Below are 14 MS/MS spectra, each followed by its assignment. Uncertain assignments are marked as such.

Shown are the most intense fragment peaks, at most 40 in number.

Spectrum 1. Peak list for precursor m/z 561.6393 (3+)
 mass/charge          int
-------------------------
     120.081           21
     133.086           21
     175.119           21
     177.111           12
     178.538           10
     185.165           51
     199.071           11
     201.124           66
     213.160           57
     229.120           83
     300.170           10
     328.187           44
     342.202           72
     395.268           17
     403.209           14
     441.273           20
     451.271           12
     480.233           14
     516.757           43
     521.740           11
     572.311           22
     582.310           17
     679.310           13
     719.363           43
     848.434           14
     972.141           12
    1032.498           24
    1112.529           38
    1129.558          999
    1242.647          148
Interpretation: LDIVIPGQQHMYLR
ID confidence: 50%
Next best: LDLVIPGQQHMYLR (prob. 50%)
What each peak is for the first candidate: 175.119 [y1]; 185.165 [int(IV-CO)]; 201.124 [a2]; 213.160 [int(IV)]; 229.120 [b2]; 328.187 [int(DIV)]; 342.202 [b3]; 441.273 [b4]; 451.271 [y3]; 516.757 [y8(2+)]; 582.310 [y4]; 719.363 [y5]; 1032.498 [y8]; 1112.529 [y9-NH3]; 1129.558 [y9]; 1242.647 [y10]

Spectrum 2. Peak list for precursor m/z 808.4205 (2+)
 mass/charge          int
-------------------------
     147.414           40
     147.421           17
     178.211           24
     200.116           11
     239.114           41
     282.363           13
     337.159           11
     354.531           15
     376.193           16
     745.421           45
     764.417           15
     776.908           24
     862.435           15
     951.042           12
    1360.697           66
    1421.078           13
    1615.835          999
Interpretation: THPYVRPLFEGGSR
ID confidence: 60%
Next best: other (prob. 40%)
What each peak is: 239.114 [b2]; 376.193 [y4]; 862.435 [y8]; 1360.697 [y12-NH3]; 1615.835 [p]

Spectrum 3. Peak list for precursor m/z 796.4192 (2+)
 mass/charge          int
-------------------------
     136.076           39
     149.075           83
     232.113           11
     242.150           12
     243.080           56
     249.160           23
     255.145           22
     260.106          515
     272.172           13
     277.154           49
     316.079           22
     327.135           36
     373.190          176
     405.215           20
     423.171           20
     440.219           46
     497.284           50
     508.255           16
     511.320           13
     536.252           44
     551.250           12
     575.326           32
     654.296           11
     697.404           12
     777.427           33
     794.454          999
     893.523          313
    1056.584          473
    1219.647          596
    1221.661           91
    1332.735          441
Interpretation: MQIYYVPSLGPAPR
ID confidence: 99%
Modifications: none
Mass error: +0.6 ppm
Bond coverage: 8 of 13
Source protein: Nucleolar protein 10 (LOC113501403, A0A7E5WCF9)
Position in protein: 336-349
What each peak is: 136.076 [Y immonium]; 232.113 [a2]; 242.150 [int(QI)]; 243.080 [b2-NH3]; 249.160 [int(IY-CO)]; 255.145 [y2-NH3]; 260.106 [b2]; 272.172 [y2]; 277.154 [int(IY)]; 327.135 [int(YY)]; 373.190 [b3]; 405.215 [int(QIY)]; 440.219 [int(IYY)]; 497.284 [y5]; 536.252 [b4]; 697.404 [y7]; 777.427 [y8-NH3]; 794.454 [y8]; 893.523 [y9]; 1056.584 [y10]; 1219.647 [y11]; 1332.735 [y12]

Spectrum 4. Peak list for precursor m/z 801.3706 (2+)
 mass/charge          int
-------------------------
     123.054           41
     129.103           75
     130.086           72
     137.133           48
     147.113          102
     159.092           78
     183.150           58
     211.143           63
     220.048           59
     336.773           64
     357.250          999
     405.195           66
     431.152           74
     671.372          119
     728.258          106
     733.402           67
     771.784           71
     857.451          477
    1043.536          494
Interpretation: SDNNQWWNAEPLK
ID confidence: 99%
Modifications: none
Mass error: -0.2 ppm
Bond coverage: 6 of 12
Source protein: Leucine-rich repeat-containing protein 40-like isoform X1 (LOC113497774, A0A7E5VYU2)
Position in protein: 83-95
What each peak is: 129.103 [y1-H2O]; 130.086 [y1-NH3]; 147.113 [y1]; 159.092 [W immonium]; 183.150 [int(PL-CO)]; 211.143 [int(PL)]; 357.250 [y3]; 431.152 [b4]; 671.372 [y6]; 728.258 [b6-NH3]; 857.451 [y7]; 1043.536 [y8]

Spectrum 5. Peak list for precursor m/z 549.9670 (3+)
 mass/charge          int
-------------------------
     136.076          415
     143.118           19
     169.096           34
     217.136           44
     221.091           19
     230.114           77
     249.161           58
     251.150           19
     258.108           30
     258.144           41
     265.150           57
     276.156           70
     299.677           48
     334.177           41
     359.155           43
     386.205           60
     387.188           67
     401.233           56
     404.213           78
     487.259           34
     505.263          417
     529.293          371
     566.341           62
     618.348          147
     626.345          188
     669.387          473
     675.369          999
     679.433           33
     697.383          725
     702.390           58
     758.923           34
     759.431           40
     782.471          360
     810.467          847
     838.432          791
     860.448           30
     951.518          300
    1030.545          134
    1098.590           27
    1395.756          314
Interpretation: MLRQPALYGITQEK
ID confidence: 99%
Modifications: none
Mass error: -1.4 ppm
Bond coverage: 12 of 13
Source protein: U5 small nuclear ribonucleoprotein 200 kDa helicase (LOC113505650, A0A7E5WTU0)
Position in protein: 932-945
What each peak is: 136.076 [Y immonium]; 169.096 [int(PA)]; 217.136 [a2]; 221.091 [int(YG)]; 230.114 [int(TQ)]; 258.108 [int(QE)]; 258.144 [y2-H2O]; 265.150 [b4(2+)]; 276.156 [y2]; 334.177 [int(LYG)]; 359.155 [int(TQE)]; 386.205 [y3-H2O]; 387.188 [y3-NH3]; 401.233 [b3]; 404.213 [y3]; 505.263 [y4]; 529.293 [b4]; 618.348 [y5]; 626.345 [b5]; 669.387 [a6]; 675.369 [y6]; 697.383 [b6]; 702.390 [y12(2+)]; 758.923 [y13(2+)]; 759.431 [y13(2+)+i]; 782.471 [a7]; 810.467 [b7]; 838.432 [y7]; 951.518 [y8]; 1030.545 [b9]

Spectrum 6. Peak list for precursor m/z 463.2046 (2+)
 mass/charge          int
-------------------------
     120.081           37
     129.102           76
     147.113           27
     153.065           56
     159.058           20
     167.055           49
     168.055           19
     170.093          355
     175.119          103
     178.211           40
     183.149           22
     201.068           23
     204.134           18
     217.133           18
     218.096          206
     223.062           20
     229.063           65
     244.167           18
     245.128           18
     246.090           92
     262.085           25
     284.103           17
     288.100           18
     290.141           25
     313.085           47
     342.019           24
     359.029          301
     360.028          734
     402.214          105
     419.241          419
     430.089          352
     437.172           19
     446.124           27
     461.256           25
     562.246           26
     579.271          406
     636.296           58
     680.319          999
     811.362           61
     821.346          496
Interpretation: NMTC(+57.02)PFR
ID confidence: 99%
Modifications: carbamidomethylation on C4
Mass error: +0.1 ppm
Bond coverage: 5 of 6
Source protein: tRNA (cytosine(34)-C(5))-methyltransferase (LOC113494141, A0A7E5VIP3)
Position in protein: 571-577
What each peak is: 120.081 [F immonium]; 175.119 [y1]; 217.133 [int(PF-CO)]; 218.096 [a2]; 229.063 [b2-NH3]; 245.128 [int(PF)]; 246.090 [b2]; 262.085 [int(TC(+57.02))]; 290.141 [y4(2+)]; 402.214 [y3-NH3]; 419.241 [y3]; 562.246 [y4-NH3]; 579.271 [y4]; 680.319 [y5]; 811.362 [y6]

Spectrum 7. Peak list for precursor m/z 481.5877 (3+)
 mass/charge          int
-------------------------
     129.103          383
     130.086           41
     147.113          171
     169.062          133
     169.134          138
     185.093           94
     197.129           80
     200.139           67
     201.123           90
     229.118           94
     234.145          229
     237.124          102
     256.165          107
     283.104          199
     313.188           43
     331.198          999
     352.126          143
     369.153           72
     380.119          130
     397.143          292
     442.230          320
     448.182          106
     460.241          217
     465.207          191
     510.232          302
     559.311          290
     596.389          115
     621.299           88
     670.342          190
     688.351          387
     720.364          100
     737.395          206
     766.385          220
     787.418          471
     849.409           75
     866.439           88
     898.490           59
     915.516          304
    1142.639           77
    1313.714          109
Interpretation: EGNNIKVEVEPSK
ID confidence: 99%
Modifications: none
Mass error: -0.0 ppm
Bond coverage: 10 of 12
Source protein: Dihydrolipoyl dehydrogenase (LOC113502406, A0A7E5WGD2)
Position in protein: 271-283
What each peak is: 129.103 [y1-H2O]; 130.086 [y1-NH3]; 147.113 [y1]; 169.062 [b2-H2O]; 185.093 [int(PS)]; 201.123 [int(VE-CO)]; 229.118 [int(VE)]; 234.145 [y2]; 283.104 [b3-H2O]; 313.188 [y3-H2O]; 331.198 [y3]; 397.143 [b4-H2O]; 442.230 [y4-H2O]; 460.241 [y4]; 510.232 [b5-H2O]; 559.311 [y5]; 670.342 [y6-H2O]; 688.351 [y6]; 737.395 [b7-H2O]; 787.418 [y7]; 866.439 [b8-H2O]; 898.490 [y8-NH3]; 915.516 [y8]; 1142.639 [y10]; 1313.714 [y12]

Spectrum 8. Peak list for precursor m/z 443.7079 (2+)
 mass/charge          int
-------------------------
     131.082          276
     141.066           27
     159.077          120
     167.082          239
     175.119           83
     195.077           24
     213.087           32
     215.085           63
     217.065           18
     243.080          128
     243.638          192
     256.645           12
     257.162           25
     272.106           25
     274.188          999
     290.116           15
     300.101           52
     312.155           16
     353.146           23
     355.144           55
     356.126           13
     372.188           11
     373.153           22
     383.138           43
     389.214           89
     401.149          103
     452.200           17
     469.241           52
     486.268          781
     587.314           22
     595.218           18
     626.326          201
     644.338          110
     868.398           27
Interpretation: (-17.03)-QMGTPDVR
ID confidence: 99%
Modifications: cyclisation to pyroglutamate on the N-terminus
Mass error: -0.2 ppm
Bond coverage: 6 of 7
What each peak is: 131.082 [int(GT-CO)]; 141.066 [int(GT-H2O)]; 159.077 [int(GT)]; 175.119 [y1]; 213.087 [int(PD)]; 215.085 [a2]; 243.080 [b2]; 243.638 [y4(2+)]; 257.162 [y2-NH3]; 272.106 [a3]; 274.188 [y2]; 290.116 [int(MGT)]; 300.101 [b3]; 312.155 [int(PDV)]; 372.188 [y3-NH3]; 373.153 [a4]; 383.138 [b4-H2O]; 389.214 [y3]; 401.149 [b4]; 469.241 [y4-NH3]; 486.268 [y4]; 587.314 [y5]; 595.218 [b6-H2O]; 626.326 [y6-H2O]; 644.338 [y6]

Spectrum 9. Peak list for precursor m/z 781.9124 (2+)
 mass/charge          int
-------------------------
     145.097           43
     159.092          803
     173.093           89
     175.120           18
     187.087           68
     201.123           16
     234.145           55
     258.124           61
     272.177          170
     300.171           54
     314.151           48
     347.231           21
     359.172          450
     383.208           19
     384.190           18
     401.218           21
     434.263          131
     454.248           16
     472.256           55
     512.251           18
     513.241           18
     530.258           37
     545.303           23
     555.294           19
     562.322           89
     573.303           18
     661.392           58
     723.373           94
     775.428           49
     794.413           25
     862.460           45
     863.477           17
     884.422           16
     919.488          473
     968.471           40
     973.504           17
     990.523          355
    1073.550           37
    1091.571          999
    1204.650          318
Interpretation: TAWITAGSNVQSLSK
ID confidence: 99%
Modifications: none
Mass error: +0.1 ppm
Bond coverage: 12 of 14
Source protein: Uncharacterized protein LOC113498436 isoform X1 (LOC113498436, A0A7E5W1Q2)
Position in protein: 120-134
What each peak is: 145.097 [a2]; 159.092 [W immonium]; 173.093 [b2]; 201.123 [int(SL)]; 234.145 [y2]; 258.124 [int(AW)]; 272.177 [int(WI-CO)]; 300.171 [int(WI)]; 347.231 [y3]; 359.172 [b3]; 383.208 [int(WIT-H2O)]; 401.218 [int(WIT)]; 434.263 [y4]; 454.248 [b4-H2O]; 472.256 [b4]; 555.294 [b5-H2O]; 562.322 [y5]; 573.303 [b5]; 661.392 [y6]; 775.428 [y7]; 862.460 [y8]; 884.422 [b9-H2O]; 919.488 [y9]; 973.504 [y10-NH3]; 990.523 [y10]; 1073.550 [y11-H2O]; 1091.571 [y11]; 1204.650 [y12]

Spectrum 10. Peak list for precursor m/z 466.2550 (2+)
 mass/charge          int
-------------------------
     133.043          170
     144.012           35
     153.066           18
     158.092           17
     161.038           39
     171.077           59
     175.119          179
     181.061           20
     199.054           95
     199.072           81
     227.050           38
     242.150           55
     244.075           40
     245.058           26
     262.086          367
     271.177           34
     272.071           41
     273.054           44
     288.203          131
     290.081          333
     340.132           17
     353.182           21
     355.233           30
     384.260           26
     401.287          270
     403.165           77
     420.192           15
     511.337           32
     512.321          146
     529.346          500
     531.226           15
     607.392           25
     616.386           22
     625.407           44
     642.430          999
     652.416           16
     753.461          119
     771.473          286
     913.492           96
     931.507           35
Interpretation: C(+57.02)ELQLLR
ID confidence: 99%
Modifications: carbamidomethylation on C1
Mass error: -0.3 ppm
Bond coverage: 6 of 6
What each peak is: 133.043 [a1]; 158.092 [y1-NH3]; 175.119 [y1]; 242.150 [int(LQ)]; 262.086 [a2]; 271.177 [y2-NH3]; 272.071 [b2-H2O]; 288.203 [y2]; 290.081 [b2]; 355.233 [int(LQL)]; 384.260 [y3-NH3]; 401.287 [y3]; 403.165 [b3]; 511.337 [y4-H2O]; 512.321 [y4-NH3]; 529.346 [y4]; 531.226 [b4]; 625.407 [y5-NH3]; 642.430 [y5]; 753.461 [y6-H2O]; 771.473 [y6]; 931.507 [p]

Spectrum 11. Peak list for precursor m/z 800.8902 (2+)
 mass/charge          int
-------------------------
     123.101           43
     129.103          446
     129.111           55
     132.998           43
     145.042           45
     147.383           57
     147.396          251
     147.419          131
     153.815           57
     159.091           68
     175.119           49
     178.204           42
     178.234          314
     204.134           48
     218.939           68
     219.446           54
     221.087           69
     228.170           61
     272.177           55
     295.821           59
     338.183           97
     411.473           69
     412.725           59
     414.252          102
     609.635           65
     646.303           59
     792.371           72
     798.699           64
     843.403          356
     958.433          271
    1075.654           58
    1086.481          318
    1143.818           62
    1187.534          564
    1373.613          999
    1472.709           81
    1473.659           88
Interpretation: KVWTQDSFAAEYR
ID confidence: 99%
Modifications: none
Mass error: -1.4 ppm
Bond coverage: 7 of 12
Source protein: Rab proteins geranylgeranyltransferase component A (LOC113508531, A0A7E5X2K3)
Position in protein: 107-119
What each peak is: 159.091 [W immonium]; 175.119 [y1]; 228.170 [b2]; 338.183 [y2]; 414.252 [b3]; 792.371 [p-NH3(2+)]; 843.403 [y7]; 958.433 [y8]; 1086.481 [y9]; 1187.534 [y10]; 1373.613 [y11]

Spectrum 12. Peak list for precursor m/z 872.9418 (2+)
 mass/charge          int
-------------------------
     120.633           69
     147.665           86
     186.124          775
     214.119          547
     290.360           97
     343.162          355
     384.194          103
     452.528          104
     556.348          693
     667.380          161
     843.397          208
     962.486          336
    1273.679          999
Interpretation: NVEEPTIYDQPGAALK
ID confidence: 90%
Modifications: none
Mass error: +0.6 ppm
Bond coverage: 4 of 15
Source protein: Uncharacterized protein LOC113496580 isoform X1 (LOC113496580, A0A7E5VTH2)
Position in protein: 517-532
What each peak is: 186.124 [a2]; 214.119 [b2]; 343.162 [b3]; 556.348 [y6]; 667.380 [y7-NH3]; 1273.679 [y12]

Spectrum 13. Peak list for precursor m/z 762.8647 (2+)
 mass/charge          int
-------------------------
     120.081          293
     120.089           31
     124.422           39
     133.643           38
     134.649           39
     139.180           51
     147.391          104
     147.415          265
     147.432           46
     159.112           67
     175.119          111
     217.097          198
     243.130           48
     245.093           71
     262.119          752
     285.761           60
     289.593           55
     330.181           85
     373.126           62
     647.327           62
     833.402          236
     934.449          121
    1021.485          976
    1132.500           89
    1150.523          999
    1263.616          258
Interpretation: FNIESTGEEELTR
ID confidence: 99%
Modifications: none
Mass error: +2.9 ppm
Bond coverage: 6 of 12
Source protein: NADPH--cytochrome P450 reductase (LOC113507001, A0A7E5WXT0)
Position in protein: 240-252
What each peak is: 120.081 [F immonium]; 175.119 [y1]; 245.093 [b2-NH3]; 262.119 [b2]; 833.402 [y7]; 934.449 [y8]; 1021.485 [y9]; 1150.523 [y10]; 1263.616 [y11]

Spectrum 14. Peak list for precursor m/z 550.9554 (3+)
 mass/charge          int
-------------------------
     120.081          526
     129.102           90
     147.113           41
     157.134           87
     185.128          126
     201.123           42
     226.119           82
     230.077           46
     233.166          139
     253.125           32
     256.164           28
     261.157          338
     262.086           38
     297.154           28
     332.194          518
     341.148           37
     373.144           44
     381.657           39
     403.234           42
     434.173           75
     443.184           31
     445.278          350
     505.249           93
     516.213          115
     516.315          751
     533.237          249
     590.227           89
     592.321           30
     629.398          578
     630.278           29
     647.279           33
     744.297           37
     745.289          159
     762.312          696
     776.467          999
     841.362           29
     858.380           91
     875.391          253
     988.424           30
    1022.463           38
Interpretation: TAM(+15.99)NVNDIFLAIANK
ID confidence: 99%
Modifications: oxidation on M3
Mass error: -0.2 ppm
Bond coverage: 11 of 14
What each peak is: 120.081 [F immonium]; 129.102 [y1-H2O]; 147.113 [y1]; 157.134 [int(LA-CO)]; 185.128 [int(LA)]; 230.077 [int(ND)]; 256.164 [int(AIA)]; 261.157 [y2]; 262.086 [int(M(+15.99)N)]; 332.194 [y3]; 434.173 [b4]; 445.278 [y4]; 516.213 [b5-NH3]; 516.315 [y5]; 533.237 [b5]; 629.398 [y6]; 647.279 [b6]; 744.297 [b7-H2O]; 745.289 [b7-NH3]; 762.312 [b7]; 776.467 [y7]; 875.391 [b8]; 1022.463 [b9]

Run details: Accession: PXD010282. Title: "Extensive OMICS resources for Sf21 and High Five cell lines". Species in the dataset: Spodoptera frugiperda and Trichoplusia ni. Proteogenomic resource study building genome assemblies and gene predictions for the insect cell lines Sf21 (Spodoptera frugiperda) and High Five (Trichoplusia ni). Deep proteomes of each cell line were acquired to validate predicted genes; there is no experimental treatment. The proteins underwent trypsin digestion. Fragment peaks have been charge-reduced to 1+ wherever their charge could be determined.